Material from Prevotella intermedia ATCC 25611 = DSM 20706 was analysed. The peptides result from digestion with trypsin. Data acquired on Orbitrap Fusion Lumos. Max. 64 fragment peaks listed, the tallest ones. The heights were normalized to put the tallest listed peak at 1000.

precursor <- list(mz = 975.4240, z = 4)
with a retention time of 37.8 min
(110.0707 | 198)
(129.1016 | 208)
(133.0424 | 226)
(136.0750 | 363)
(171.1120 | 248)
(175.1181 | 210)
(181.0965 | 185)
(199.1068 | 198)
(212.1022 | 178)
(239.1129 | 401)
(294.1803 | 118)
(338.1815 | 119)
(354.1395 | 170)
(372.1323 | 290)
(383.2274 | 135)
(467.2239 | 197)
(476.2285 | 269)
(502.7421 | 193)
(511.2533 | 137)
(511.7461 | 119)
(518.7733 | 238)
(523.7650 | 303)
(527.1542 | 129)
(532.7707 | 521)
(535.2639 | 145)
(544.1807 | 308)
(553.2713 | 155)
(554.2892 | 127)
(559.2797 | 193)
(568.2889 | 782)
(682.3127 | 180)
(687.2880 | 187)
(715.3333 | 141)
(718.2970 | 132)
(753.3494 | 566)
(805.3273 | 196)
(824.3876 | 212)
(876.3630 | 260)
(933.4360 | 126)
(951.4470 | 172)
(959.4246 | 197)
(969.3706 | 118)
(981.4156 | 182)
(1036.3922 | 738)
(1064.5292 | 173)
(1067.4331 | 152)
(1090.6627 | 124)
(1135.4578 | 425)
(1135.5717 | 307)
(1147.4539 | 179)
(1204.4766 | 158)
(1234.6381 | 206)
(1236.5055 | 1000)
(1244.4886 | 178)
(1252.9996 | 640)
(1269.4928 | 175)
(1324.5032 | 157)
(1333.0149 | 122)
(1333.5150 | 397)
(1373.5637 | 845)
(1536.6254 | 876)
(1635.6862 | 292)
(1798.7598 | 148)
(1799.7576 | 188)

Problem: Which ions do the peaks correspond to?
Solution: y1 at 175.1181 | y2 at 338.1815 | y5 at 718.2970 | y6 at 805.3273 | y7 at 876.3630 | y8 at 1036.3922 | y9 at 1135.4578 | y10 at 1236.5055 | y11 at 1373.5637 | y11^2 at 687.2880 | y12 at 1536.6254 | y13 at 1635.6862 | y14 at 1798.7598 | y15^2 at 981.4156 | y17^2 at 1067.4331 | y18^2 at 1147.4539 | y19^2 at 1204.4766 | y20^2 at 1252.9996 | y21^2 at 1333.0149 | b2 at 239.1129 | b3 at 354.1395 | b5 at 553.2713 | b6 at 682.3127 | b7 at 753.3494 | b9 at 951.4470 | b9^2 at 476.2285 | b10 at 1064.5292 | b10^2 at 532.7707 | b11 at 1135.5717 | b11^2 at 568.2889 | b12 at 1234.6381 | y20-NH3^2 at 1244.4886 | y21-NH3^2 at 1324.5032 | b5-H2O at 535.2639 | b9-H2O at 933.4360 | b9-H2O^2 at 467.2239 | b10-H2O^2 at 523.7650 | b11-H2O^2 at 559.2797 | AV internal at 171.1120 | PT-H2O internal at 181.0965 | PT internal at 199.1068 | PN internal at 212.1022 | C[+57.0215]PN internal at 372.1323 | APTL internal at 383.2274 | C[+57.0215]GYY internal at 544.1807 | imm(H) at 110.0707 | imm(C(cam)) at 133.0424 | imm(Y) at 136.0750 | y14 isotope at 1799.7576

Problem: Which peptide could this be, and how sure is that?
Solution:
#1 THDKAEAPTLAVC[+57.0215]PNC[+57.0215]GDYYVYHTVC[+57.0215]ASC[+57.0215]GYYR [0.99]

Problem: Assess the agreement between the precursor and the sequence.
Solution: Theoretical m/z 975.4234; mass error +0.6 ppm.

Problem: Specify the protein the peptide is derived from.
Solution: Large ribosomal subunit protein bL32 (rpmF, A0A0T7AMZ8), residues 18 to 50.